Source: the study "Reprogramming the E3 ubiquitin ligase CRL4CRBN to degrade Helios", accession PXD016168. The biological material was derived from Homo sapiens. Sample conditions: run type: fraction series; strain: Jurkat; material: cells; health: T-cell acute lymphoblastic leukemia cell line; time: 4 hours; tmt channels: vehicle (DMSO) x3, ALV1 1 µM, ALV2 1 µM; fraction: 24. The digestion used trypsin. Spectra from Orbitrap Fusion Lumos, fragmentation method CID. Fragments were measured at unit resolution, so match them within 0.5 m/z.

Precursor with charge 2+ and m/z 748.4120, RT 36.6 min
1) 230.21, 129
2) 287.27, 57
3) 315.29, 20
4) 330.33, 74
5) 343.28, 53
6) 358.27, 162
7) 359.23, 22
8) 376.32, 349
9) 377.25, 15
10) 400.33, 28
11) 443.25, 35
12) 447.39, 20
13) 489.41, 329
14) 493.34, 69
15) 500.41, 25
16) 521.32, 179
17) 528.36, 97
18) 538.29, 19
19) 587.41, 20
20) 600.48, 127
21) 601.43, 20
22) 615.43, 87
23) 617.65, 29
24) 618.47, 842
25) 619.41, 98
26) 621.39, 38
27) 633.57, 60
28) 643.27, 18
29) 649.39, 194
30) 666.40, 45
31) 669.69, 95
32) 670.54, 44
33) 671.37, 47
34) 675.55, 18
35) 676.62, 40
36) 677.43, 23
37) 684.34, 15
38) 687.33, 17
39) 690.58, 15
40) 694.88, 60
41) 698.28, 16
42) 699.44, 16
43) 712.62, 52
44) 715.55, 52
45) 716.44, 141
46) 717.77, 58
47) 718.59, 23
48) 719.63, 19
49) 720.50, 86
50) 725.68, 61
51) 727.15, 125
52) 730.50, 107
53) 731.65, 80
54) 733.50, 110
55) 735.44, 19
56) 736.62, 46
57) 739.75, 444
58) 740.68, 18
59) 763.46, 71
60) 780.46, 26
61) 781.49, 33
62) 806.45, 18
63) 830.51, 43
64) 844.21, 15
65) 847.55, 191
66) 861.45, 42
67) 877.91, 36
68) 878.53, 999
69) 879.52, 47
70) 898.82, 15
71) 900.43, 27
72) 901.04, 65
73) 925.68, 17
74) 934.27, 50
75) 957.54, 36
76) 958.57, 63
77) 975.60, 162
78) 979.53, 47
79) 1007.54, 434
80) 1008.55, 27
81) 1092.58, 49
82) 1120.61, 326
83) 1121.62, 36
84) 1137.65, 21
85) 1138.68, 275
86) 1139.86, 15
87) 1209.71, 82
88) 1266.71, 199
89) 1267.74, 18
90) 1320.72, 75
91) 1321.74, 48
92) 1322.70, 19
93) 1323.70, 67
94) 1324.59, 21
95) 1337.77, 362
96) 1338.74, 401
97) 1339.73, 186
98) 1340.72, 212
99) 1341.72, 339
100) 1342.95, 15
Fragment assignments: b_1 (287.27), a_2 (330.33), b_2 (358.27), y_1 (376.32), y_1 13C (377.25), y_2 (489.41), a_3 (493.34), b_3 (521.32), y_3-H2O (600.48), y_3 (618.47), y_3 13C (619.41), a_4 (621.39), b_4 (649.39), y_4-H2O (715.55), y_4-NH3 (716.44), y_4 (733.50), precursor-H2O++ (739.75), b_5 (763.46), y_5-NH3 (830.51), y_5 (847.55), b_6-NH3 (861.45), b_6 (878.53), b_6 13C (879.52), y_6-H2O (957.54), y_6-NH3 (958.57), y_6 (975.60), a_7 (979.53), b_7 (1007.54), b_7 13C (1008.55), a_8 (1092.58), b_8 (1120.61), y_7 (1138.68), y_7 13C (1139.86), y_8 (1209.71)
Peptide call: (+229.16)-GAYQNN(+0.98)EIK(+229.16) - 99%
Mods: a TMT 6/10/11-plex tag on the N-terminus, deamidation on N6 and a TMT 6/10/11-plex tag on K9; Elemental formula: C60[13C]8H108N14[15N]2O21; Precursor mass error: +0.7 ppm; Matched intensity: 60%; Cleavages seen: 8 of 8; Measured neutral mass: 1494.809 Da; Residues whose order the peaks leave open: none